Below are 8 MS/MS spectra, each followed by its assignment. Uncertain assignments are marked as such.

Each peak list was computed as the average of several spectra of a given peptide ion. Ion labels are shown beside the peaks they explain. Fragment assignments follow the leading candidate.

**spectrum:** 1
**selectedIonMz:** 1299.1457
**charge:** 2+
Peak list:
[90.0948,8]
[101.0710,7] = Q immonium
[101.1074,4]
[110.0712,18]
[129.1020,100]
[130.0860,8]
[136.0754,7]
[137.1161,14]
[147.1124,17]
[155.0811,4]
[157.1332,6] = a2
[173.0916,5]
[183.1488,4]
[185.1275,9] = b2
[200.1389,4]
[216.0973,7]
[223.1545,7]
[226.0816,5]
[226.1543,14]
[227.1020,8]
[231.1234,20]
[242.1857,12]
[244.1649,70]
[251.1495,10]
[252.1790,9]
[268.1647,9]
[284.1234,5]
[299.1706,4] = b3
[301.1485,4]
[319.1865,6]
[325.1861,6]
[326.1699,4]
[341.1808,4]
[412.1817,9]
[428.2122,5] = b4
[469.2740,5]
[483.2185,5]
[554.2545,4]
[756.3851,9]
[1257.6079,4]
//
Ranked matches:
1) AINEQ[+0.9840]PLN[+0.9840]LGQGIWLSDSAEGNLR, probability 10%
2) AINEQPLN[+0.9840]LGQ[+0.9840]GIWLSDSAEGNLR, probability 10%
3) AINEQ[+0.9840]PLNLGQ[+0.9840]GIWLSDSAEGNLR, probability 10%
4) AINEQ[+0.9840]PLNLGQGIWLSDSAEGNLR[+0.9840], probability 5%
5) anything else, probability 65%
The doubt is over which residue is modified.

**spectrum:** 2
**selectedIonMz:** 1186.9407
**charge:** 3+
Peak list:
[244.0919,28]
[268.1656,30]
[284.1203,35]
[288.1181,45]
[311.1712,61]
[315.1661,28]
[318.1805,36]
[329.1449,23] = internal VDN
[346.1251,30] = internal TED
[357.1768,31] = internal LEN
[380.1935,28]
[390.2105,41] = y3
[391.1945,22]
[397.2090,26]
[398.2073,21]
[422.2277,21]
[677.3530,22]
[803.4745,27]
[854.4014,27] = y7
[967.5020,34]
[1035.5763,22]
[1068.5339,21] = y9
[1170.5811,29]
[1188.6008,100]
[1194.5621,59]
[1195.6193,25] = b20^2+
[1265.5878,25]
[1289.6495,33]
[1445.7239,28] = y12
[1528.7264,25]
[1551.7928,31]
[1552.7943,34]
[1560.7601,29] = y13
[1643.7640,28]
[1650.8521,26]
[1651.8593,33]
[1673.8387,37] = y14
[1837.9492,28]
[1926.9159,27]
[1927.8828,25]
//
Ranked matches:
1) RQLENPYIRTEDISAVIDYLTTLSYVDNTR, probability 90%

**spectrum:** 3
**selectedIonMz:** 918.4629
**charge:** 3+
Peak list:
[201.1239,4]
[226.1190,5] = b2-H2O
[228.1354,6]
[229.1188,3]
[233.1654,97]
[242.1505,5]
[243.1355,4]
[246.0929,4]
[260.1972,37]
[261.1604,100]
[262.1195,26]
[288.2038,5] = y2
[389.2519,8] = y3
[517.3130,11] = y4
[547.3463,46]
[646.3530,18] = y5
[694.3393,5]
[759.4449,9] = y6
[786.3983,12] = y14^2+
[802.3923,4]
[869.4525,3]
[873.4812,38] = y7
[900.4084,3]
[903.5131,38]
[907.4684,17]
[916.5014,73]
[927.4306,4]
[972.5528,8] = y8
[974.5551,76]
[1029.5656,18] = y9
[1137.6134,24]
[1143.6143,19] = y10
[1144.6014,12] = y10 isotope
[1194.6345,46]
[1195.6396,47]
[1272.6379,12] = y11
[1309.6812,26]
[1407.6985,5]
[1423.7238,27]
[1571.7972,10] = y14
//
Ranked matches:
1) DKYAQFTSLQADLENGVNLEQTIR, probability 90%

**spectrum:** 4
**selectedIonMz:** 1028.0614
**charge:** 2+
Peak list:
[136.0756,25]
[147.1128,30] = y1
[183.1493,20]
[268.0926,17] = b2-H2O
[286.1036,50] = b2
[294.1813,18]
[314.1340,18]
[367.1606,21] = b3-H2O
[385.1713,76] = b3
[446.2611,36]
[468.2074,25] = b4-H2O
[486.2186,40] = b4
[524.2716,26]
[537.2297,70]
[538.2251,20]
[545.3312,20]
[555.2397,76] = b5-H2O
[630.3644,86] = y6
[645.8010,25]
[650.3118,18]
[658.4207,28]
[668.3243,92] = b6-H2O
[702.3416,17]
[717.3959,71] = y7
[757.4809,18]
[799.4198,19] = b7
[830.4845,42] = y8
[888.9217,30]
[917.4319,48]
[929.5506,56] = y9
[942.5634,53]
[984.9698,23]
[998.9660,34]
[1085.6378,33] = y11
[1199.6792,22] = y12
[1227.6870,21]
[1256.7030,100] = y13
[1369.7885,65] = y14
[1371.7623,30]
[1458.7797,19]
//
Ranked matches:
1) [+42.0106]-ENVTSIIGNGVVLSPAALMK, probability 99%

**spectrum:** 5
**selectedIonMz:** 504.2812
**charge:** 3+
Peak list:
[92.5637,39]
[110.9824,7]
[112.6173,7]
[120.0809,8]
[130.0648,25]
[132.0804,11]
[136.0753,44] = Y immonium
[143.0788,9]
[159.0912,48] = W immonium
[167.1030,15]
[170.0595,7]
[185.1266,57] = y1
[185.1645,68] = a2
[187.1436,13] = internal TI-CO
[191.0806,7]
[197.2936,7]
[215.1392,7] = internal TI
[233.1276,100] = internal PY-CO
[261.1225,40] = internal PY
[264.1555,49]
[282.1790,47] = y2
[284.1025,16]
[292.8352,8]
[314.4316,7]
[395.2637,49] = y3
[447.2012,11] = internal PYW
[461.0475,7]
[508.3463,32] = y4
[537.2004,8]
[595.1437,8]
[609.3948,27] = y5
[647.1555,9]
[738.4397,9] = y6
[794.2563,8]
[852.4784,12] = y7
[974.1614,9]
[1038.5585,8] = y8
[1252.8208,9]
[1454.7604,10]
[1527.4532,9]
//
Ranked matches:
1) VIPYWNETILPR[+10.0083], probability 99%

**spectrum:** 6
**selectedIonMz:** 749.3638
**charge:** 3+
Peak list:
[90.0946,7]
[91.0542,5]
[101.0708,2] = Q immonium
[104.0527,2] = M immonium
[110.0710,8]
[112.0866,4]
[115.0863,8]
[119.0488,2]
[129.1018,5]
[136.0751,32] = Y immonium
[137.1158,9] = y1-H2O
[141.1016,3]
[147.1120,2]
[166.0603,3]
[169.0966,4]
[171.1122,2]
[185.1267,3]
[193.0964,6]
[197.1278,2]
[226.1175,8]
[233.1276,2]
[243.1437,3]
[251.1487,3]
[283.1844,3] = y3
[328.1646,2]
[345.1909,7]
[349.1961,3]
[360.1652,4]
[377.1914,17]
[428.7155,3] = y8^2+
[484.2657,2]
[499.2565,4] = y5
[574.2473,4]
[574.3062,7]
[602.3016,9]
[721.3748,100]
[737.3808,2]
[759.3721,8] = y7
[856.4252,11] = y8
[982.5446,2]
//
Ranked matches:
1) VK[+8.0142]AQGDMPAYGYTPPYTDGAK[+8.0142], probability 60%
2) anything else, probability 40%

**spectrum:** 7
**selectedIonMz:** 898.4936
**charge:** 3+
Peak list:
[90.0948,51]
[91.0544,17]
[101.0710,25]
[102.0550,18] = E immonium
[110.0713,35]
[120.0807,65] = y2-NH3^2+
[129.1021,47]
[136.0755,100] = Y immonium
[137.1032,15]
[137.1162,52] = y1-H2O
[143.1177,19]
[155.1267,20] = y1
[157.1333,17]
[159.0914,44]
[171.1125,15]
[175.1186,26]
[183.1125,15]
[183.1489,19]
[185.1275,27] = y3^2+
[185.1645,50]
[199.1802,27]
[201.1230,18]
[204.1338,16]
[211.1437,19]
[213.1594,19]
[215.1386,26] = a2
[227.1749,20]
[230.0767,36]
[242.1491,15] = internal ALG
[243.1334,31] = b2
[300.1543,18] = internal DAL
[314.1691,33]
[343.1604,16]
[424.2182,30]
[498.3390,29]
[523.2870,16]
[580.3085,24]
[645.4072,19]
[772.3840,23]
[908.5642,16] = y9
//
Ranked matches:
1) IEVVR[+10.0083]GPMSSLYGSDALGGVVNIITK[+8.0142], probability 60%
2) anything else, probability 40%

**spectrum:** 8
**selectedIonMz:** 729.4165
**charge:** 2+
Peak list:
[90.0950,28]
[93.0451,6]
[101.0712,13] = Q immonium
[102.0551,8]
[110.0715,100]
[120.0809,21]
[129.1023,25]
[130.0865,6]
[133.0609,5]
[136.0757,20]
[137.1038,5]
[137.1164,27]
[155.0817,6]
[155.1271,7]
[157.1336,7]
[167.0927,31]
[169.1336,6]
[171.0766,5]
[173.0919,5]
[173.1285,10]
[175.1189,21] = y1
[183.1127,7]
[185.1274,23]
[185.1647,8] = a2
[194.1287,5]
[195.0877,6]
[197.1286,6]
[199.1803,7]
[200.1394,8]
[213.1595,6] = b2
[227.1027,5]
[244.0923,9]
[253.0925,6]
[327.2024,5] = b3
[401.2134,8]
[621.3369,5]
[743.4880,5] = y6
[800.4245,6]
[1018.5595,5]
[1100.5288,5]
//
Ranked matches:
1) VLNLC[+57.0215]DKLAQKR, probability 90%

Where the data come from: Sampled organism(s): Escherichia coli. The spectra were recorded with HCD fragmentation.